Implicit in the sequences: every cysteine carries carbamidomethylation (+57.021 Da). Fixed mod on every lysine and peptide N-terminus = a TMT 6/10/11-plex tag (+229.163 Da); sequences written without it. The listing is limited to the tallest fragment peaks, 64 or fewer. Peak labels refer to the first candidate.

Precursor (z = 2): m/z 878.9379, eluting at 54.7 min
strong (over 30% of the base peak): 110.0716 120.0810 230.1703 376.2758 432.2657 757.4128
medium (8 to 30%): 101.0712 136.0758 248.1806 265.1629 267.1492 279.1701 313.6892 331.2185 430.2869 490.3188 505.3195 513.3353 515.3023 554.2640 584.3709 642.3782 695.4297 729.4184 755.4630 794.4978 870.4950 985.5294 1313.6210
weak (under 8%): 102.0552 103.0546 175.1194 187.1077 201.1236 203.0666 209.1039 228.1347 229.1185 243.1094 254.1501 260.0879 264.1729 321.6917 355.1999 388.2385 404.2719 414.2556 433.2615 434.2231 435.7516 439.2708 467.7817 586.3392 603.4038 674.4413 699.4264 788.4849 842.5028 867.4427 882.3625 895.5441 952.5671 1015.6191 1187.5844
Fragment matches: imm. F at 120.0810, intact tag at 230.1703, int. SDG at 260.0879, y(2) at 279.1701, b(1) at 331.2185, a(2) at 404.2719, b(2)-H2O at 414.2556, b(2) at 432.2657, int. PPMLD at 554.2640, a(5) at 729.4184, b(5) at 757.4128, a(6) at 842.5028, b(6) at 870.4950, b(7) at 985.5294, b(9) at 1187.5844, b(11)-H2O at 1313.6210
Candidate sequences:
1. TTPPMLDSDGSFFL - 99%
Monoisotopic mass: 1755.8592 Da; Precursor mass error: +1.1 ppm; Measured neutral mass: 1755.861 Da; Peptide ends: one end was not made by the enzyme

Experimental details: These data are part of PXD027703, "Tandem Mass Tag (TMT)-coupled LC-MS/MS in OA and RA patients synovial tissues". Source species: Homo sapiens. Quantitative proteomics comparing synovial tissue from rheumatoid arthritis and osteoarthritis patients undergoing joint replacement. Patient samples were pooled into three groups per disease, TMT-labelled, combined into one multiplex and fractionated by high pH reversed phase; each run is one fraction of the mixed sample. The sample: run type: fraction series; material: synovial tissue; mixed groups: rheumatoid arthritis pools and osteoarthritis pools; extract: high pH reversed-phase peptide fraction. Protease for the digest: trypsin. The measurements used Q Exactive as the mass spectrometer and HCD for fragmentation.